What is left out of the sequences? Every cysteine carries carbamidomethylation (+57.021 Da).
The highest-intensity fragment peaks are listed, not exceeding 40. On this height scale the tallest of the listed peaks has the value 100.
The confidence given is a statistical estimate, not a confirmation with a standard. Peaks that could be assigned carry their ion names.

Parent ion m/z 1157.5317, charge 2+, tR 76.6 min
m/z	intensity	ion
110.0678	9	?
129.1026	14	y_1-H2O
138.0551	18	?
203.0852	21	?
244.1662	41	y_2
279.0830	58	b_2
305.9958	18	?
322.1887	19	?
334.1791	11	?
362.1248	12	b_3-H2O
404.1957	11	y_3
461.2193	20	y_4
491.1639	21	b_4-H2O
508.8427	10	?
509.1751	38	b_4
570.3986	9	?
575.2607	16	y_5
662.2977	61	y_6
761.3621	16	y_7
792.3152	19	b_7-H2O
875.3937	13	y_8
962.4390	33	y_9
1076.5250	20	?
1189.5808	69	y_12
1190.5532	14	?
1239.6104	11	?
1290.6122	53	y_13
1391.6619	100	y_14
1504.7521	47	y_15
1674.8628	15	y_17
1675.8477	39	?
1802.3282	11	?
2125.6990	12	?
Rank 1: MM(ox)TEMGLLTTGGLSNVSNGCPK (confidence 50%) or M(ox)MTEMGLLTTGGLSNVSNGCPK (confidence 45%)
From protein: Bifunctional carbon monoxide dehydrogenase/acetyl-CoA synthase, methyltransferase subunit (CD630_07270, Q189S6) | Protein positions: 186-207 | Protein's organism: Clostridioides difficile

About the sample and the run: The biological source of the sample is Clostridioides difficile 630. Conditions of this sample: strain: 630; material: spores; extract: total spore proteins, urea 8 M. Protein digestion was performed with trypsin. How were the spectra acquired? On Q Exactive HF, using HCD.